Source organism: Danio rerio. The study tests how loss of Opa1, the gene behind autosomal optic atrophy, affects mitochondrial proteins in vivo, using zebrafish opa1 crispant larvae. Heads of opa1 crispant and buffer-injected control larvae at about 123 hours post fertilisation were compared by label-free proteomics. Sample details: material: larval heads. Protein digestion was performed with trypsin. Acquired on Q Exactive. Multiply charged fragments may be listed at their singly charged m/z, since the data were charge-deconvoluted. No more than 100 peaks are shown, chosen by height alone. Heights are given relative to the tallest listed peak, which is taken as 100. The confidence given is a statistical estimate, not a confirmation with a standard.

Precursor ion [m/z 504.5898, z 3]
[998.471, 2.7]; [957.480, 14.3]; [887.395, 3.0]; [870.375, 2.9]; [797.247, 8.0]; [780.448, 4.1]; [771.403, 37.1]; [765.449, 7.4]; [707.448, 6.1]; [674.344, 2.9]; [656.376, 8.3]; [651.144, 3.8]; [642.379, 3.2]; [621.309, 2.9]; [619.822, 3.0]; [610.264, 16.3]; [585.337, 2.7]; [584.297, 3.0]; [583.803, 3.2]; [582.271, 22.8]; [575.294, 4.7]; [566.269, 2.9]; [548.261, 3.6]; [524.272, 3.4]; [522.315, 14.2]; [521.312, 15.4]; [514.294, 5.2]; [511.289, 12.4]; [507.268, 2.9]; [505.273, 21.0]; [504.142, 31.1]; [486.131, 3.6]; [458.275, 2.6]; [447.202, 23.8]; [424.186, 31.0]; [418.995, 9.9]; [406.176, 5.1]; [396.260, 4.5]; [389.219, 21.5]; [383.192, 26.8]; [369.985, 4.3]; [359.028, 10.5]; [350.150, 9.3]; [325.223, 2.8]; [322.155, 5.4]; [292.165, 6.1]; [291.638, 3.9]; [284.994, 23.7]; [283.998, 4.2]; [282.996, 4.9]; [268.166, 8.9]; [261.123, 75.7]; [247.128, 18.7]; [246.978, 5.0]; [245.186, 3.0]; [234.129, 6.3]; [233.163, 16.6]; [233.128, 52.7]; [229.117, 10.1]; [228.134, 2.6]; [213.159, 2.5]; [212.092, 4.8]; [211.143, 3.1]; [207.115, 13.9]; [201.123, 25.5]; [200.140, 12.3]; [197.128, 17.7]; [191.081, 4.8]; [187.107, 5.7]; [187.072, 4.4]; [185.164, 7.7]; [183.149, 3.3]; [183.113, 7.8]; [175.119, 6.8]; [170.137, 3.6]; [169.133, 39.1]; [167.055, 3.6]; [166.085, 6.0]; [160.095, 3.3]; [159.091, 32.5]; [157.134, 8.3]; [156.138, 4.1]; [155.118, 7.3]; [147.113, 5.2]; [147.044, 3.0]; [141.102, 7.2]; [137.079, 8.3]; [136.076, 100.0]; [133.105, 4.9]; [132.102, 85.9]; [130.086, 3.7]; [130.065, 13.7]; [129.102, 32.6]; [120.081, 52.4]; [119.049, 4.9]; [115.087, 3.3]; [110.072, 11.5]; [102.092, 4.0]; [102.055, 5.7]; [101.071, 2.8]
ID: YPYWPYKPVADL
Confidence in the match: very high
Other contenders: none close
Modified residues: none
Chemical formula: C77H102N14O18
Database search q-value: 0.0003
Protein match: ATP synthase subunit d, mitochondrial (atp5pd, Q6PC77)
Location: 150-161
Protein's organism: Danio rerio
Annotation: {"132.10": "y1", "133.11": "y1 M+1", "136.08": "Y immonium", "137.08": "Y immonium M+1", "159.09": "W immonium", "160.10": "W immonium M+1", "229.12": "y2-H2O", "233.13": "a2", "234.13": "a2 M+1", "247.13": "y2", "261.12": "b2", "268.17": "int PVA", "325.22": "int KPV", "383.19": "int PVAD", "389.22": "int PYK", "396.26": "int KPVA", "406.18": "b3-H2O", "424.19": "b3", "447.20": "int PYW", "514.29": "y5", "548.26": "b8++", "575.29": "int WPYK", "582.27": "a4", "585.34": "int PYKPV", "610.26": "b4", "642.38": "y6", "656.38": "int PYKPVA", "870.38": "b6", "998.47": "b7"}